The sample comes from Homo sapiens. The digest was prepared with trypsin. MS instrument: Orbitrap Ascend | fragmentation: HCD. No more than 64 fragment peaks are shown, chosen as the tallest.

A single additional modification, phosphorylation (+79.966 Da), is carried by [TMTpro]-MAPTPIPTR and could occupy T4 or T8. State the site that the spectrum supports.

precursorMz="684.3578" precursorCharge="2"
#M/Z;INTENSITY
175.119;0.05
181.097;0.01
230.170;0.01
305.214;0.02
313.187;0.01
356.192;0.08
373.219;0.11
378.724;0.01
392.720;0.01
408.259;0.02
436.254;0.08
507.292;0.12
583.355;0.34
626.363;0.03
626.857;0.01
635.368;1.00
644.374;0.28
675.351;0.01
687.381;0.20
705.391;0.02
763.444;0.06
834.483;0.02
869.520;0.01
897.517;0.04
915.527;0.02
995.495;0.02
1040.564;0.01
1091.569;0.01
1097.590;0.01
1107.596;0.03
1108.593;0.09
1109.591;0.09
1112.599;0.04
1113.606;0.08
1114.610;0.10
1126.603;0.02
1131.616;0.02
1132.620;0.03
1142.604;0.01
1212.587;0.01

The modification sits at T4, so the peptide is [TMTpro]-MAPT[Phospho]PIPTR. On the basis of y3 at 373.219, y5 at 583.355 and b6 at 995.495, the site that fits is T4, not T8.

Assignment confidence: secure, 99%
Assigned peaks:
- y1, 175.119
- cleaved tag, 305.214
- y3-NH3, 356.192
- y3, 373.219
- a1, 408.259
- b1, 436.254
- b2, 507.292
- y5, 583.355
- p-H3PO4²⁺, 635.368
- p-H2O²⁺, 675.351
- b4-H3PO4, 687.381
- y7-H3PO4, 763.444
- y8-H3PO4, 834.483
- b6-H3PO4, 897.517
- b6, 995.495